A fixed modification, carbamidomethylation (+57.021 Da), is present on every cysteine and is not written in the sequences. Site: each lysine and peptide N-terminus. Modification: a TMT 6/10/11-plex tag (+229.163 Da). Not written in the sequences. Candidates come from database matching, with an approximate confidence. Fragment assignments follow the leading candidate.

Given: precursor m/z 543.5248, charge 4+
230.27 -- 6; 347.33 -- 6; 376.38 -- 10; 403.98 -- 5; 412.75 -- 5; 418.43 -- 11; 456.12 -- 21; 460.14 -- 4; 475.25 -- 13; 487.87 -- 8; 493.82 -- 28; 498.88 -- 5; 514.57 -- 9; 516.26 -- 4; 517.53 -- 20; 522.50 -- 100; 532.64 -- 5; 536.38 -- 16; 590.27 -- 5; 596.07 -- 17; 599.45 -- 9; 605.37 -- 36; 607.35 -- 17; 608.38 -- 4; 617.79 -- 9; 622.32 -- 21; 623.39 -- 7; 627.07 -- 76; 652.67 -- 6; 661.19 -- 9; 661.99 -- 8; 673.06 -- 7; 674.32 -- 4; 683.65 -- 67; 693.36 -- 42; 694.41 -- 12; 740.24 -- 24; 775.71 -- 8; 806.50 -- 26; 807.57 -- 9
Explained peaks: 627.07 y8^2+, 683.65 y9^2+, 693.36 b5, 806.50 b6, 740.24 y10^2+, 622.32 b4, 607.35 y3, 536.38 y2, 475.25 b3, 694.41 b5 M+1, 418.43 y5^2+ or b2, 376.38 y1, 807.57 b6 M+1, 775.71 y11^2+, 623.39 b4 M+1, 590.27 y3-NH3, 608.38 y3 M+1, 674.32 y9-H2O^2+
Suggested sequence: STGFALIYDTLDACK, carrying a calcium ion in place of two protons (+37.947 Da) at an undetermined site
Match probability: 0.90
From protein: 40S ribosomal protein S24 (PAPYR_10156, A0ABQ8UAR0)
Position in protein: 93-107
Protein's organism: Paratrimastix pyriformis
Neutral mass: 2170.070 Da

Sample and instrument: Species: Paratrimastix pyriformis. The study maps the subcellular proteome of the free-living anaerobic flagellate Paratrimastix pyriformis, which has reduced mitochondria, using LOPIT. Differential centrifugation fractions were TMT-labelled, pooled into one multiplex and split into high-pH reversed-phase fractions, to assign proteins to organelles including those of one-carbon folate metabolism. The sample: material: cells; tmt channels: differential centrifugation subcellular fractions (LOPIT). For digestion, trypsin was used. The spectra come from Orbitrap Fusion, and fragmentation was by CID. Fragments were measured at unit resolution, so match them within 0.5 m/z.